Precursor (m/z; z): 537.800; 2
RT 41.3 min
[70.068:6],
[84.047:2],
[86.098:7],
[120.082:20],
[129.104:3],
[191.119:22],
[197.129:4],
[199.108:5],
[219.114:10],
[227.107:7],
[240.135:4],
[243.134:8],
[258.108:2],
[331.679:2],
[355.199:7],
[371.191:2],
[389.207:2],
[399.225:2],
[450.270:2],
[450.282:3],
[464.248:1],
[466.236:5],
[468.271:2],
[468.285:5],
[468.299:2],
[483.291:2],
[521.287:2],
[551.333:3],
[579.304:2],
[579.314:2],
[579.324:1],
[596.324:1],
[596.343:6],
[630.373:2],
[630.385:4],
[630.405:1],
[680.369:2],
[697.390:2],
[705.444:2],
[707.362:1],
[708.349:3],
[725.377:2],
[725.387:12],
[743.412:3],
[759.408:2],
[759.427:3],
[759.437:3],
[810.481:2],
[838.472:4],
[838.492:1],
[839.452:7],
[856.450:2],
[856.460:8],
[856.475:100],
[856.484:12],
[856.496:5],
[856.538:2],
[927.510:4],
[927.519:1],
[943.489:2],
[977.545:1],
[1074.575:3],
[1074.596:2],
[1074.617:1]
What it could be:
- FAPEKLQEL	70%
- PEKLQELAF	30%
Observed mass: 1073.585 Da
Fragment annotation under the best match: y7+ at 856.475, a2+ at 191.119, imm. F at 120.082, int PEKLQE at 725.387, b2+ at 219.114, y2-H2O+ at 243.134, imm. L/I at 86.098, int PEK at 355.199, y7-NH3+ at 839.452, int PEKLQ at 596.343, int PEKL at 468.285, y7-H2O+ at 838.472, y5+ at 630.385, y6+ at 759.427, y3-H2O+ at 371.191, y3+ at 389.207, int QE at 258.108, b8+ at 943.489, y8+ at 927.519

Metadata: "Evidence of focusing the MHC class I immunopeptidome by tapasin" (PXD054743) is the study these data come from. The sample was obtained from Homo sapiens. The sample: strain: LCL 721.220; material: B-lymphoblast cell line; genotype: HLA-B*44:02 with tapasin; extract: MHC class I immunoaffinity purified peptides, acid eluted; fraction: 7. Take into account that no protease digestion was applied to these peptides. Which instrument? TripleTOF 5600.